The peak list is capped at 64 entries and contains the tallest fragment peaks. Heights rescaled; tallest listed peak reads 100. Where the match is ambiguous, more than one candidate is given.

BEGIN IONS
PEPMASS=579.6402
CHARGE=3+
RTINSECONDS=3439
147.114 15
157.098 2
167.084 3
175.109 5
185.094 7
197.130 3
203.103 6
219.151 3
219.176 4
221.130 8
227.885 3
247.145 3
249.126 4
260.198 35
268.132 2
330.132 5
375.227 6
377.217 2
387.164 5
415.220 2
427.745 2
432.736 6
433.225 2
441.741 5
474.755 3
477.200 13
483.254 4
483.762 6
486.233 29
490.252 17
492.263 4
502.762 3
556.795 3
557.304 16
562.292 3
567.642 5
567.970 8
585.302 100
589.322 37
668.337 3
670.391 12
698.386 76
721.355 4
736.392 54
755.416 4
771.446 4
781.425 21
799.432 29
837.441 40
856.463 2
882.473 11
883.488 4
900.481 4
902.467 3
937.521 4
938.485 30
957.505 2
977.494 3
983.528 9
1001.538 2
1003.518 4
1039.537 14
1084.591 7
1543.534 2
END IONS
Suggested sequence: N(deam)RDVVLTTTFVDDIK
Assignment confidence: 0.99
Modifications: deamidation on N1
Calculated monoisotopic mass: 1735.8992 Da
Intensity explained: 85%
Cleavages seen: 12 of 14
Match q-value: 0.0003
Protein match: Complement component C9 (C9, P02748)
Residues: 310-324
Taxon: Homo sapiens
Measured neutral mass: 1735.899 Da
Order taken from the database: N1-D3
Marked peaks: y1 = 147.114; TT-CO internal = 175.109; TT-H2O internal = 185.094; TT internal = 203.103; FV-CO internal = 219.151; TF-CO internal = 221.130; FV internal = 247.145; TF internal = 249.126; y2 = 260.198; VDD internal = 330.132; y3 = 375.227; b3 = 387.164; b8-H2O 2+ = 441.741; FVDD internal = 477.200; b4 = 486.233; y4 = 490.252; b9-H2O 2+ = 492.263; a5 = 557.304; b5 = 585.302; y5 = 589.322; a6 = 670.391; b6 = 698.386; y6 = 736.392; b7-H2O = 781.425; b7 = 799.432; y7 = 837.441; b8-H2O = 882.473; b8 = 900.481; y8 = 938.485; b9-H2O = 983.528; b9 = 1001.538; y9 = 1039.537

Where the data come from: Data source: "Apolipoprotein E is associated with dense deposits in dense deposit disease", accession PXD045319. In terms of species, the sample is from Homo sapiens. Recorded for this sample: material: laser-microdissected glomeruli (FFPE kidney biopsy); clinical group: dense deposit disease. The digest was prepared with trypsin.